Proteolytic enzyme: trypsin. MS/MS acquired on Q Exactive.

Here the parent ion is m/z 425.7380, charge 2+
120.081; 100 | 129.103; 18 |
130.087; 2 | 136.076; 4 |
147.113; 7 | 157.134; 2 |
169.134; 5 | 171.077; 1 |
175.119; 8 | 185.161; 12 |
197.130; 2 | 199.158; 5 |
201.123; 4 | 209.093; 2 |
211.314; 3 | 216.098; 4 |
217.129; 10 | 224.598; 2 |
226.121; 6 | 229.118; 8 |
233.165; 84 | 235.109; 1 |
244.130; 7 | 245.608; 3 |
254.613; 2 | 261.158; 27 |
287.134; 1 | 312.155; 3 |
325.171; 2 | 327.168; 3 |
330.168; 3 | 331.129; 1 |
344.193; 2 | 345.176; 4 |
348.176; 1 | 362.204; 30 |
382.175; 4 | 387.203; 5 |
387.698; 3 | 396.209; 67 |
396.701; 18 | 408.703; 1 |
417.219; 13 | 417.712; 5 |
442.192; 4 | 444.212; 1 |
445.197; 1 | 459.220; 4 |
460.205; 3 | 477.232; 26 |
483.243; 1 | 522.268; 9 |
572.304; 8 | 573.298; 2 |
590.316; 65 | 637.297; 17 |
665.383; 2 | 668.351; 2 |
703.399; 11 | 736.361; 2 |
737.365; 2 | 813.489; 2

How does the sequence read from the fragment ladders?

Precursor neutral mass is 849.461 Da (m/z 425.7380, charge state 2+).

y-ion series, C-terminus onward, starting at 19.018 (water plus a proton):
y1 147.113: +128.095 = K
y3 362.204: +215.091 = tentatively N + T, or Q + S, order unknown
y4 477.232: +115.028 = D
y6 703.399: +226.167 = tentatively L/I + L/I
MH+ - last y ion: 147.07 = F

b series read N-terminus first; origin at a proton (1.007):
b2 261.158: +260.151 = tentatively F + L/I, order unknown
b ion 590.316: +329.158 = a stretch that the mass alone does not identify
Spacing between the final b ion and MH+ minus water: 242.14 = tentatively E + L/I, or K + N, order unknown

The complement of y 703.399 lies 113.08 from b 261.158: L/I
The complement of y 477.232 lies 113.09 from b 261.158: L/I
The complement of y 362.204 lies 101.04 from b 590.316: T
The complement of y 147.113 lies 114.05 from b 590.316: N

FIIDTNK is the matched peptide, and its calculated mass is 849.460 Da. Caveat: nothing in these steps tells L from I.

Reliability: 0.99
Identified fragments: 120.081 [imm(F)] | 129.103 [y1-H2O] | 130.087 [y1-NH3] | 147.113 [y1] | 201.123 [internal ID-CO] | 216.098 [internal TN] | 229.118 [internal ID] | 233.165 [a2] | 244.130 [y2-NH3] | 261.158 [b2] | 312.155 [internal IDT-H2O] | 330.168 [internal IDT] | 344.193 [y3-H2O] | 345.176 [y3-NH3] | 362.204 [y3] | 444.212 [internal IDTN] | 459.220 [y4-H2O] | 460.205 [y4-NH3] | 477.232 [y4] | 572.304 [b5-H2O] | 590.316 [b5] | 703.399 [y6]